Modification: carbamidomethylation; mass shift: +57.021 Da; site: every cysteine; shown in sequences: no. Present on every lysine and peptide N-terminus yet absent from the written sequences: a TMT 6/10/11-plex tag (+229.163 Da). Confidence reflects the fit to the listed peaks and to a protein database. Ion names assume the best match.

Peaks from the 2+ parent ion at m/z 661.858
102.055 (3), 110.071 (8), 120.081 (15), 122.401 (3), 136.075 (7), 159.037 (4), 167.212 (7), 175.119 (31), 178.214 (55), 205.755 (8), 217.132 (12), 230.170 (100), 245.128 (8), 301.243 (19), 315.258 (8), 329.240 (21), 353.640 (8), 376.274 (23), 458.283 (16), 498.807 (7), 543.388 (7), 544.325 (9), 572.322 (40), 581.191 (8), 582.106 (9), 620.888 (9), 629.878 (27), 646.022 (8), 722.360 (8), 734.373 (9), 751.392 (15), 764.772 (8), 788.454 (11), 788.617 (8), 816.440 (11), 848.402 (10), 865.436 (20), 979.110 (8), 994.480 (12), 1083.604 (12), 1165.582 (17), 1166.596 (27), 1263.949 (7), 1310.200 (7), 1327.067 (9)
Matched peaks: Imm-E (102.055), Imm-F (120.081), y1 (175.119), whole tag (230.170), a1 (301.243), b1 (329.240), b2 (458.283), a3 (544.325), b3 (572.322), y6-NH3 (734.373), y6 (751.392), a5 (788.454), b5 (816.440), y7-NH3 (848.402), y7 (865.436), y8 (994.480)
Proposed peptide: VENPFFGQR (prob. 99%)
Elemental formula: C58[13C]4H92N15[15N]O16 | Monoisotopic mass: 1321.6982 Da | Matched intensity: 50% | Bonds covered: 5 of 8 | Protein's organism: Mus musculus

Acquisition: Species sampled: Mus musculus. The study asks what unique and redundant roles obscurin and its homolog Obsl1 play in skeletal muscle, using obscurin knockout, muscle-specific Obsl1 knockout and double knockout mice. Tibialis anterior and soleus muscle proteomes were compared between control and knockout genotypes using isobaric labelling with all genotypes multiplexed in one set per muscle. Conditions of this sample: run type: fraction series; material: tibialis anterior muscle. Cleaved with trypsin. Data were collected with HCD fragmentation on LTQ Orbitrap Elite.